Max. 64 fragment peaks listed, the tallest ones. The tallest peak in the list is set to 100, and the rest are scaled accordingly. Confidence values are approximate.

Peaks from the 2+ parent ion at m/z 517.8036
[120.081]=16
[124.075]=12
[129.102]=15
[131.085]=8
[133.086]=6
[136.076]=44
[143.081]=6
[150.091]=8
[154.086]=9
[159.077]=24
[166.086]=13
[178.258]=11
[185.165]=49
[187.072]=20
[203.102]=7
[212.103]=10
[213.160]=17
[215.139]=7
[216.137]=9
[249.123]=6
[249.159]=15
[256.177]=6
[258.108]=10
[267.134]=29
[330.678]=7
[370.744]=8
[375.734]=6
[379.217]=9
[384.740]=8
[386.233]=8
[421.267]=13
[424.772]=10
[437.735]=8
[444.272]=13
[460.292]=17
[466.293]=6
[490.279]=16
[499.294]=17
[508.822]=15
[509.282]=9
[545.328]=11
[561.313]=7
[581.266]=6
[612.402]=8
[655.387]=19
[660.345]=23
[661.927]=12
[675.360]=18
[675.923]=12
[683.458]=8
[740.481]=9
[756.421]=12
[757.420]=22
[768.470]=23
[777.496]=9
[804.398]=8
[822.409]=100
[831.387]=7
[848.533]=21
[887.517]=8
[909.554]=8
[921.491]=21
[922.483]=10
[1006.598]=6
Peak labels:
ion	m/z
y1 +F	166.086
y2 +T	267.134
y6	777.496
y7 +A	848.533
y7 2+	424.772
y8 2+ +A	460.292
b2 +DA	187.072
b3 +A	258.108
b6 +LRK	655.387
b7 +I	768.470
b7 2+	384.740
y2-H2O	249.123
b7-H2O 2+	375.734
a2	159.077
a7	740.481
p-NH3 2+	509.282
F immonium	120.081
Possible identities:
  DAALRKITF (99%)
Elemental formula: C47H79N13O13
Calculated monoisotopic mass: 1033.5920 Da
Error: +0.6 ppm
Matched intensity: 27%
Cleavages seen: 6 of 8
Source protein: U3 small nucleolar RNA-associated protein 4 homolog (UTP4, Q969X6)
Precursor neutral mass: 1033.593 Da

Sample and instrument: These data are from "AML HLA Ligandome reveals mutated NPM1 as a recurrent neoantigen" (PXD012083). This sample is of Homo sapiens origin. Recorded for this sample: clinical group: acute myeloid leukemia; extract: HLA-bound peptides (immunoprecipitation). Protease digestion: not performed. Acquired with HCD fragmentation.